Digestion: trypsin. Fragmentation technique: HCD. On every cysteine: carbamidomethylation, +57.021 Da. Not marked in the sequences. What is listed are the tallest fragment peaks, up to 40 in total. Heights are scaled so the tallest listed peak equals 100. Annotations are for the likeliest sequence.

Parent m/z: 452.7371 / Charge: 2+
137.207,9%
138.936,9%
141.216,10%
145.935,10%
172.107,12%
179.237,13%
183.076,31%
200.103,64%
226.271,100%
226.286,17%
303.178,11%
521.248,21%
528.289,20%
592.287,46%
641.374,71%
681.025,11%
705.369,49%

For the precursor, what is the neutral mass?
903.460 Da, calculated as (m/z − 1.00728) × 2.

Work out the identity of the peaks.
a2 at 172.107; b2-NH3 at 183.076; b2 at 200.103; y2 at 303.178; y4 at 521.248; y5-CH4SO at 528.289; y5 at 592.287; y6-CH4SO at 641.374; y6 at 705.369

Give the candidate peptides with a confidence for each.
AQLAAM[+15.9949]QR, 0.99

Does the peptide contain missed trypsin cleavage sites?
No missed sites.

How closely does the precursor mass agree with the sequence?
The theoretical value, m/z 452.7371, yields a relative error of 0.0 ppm.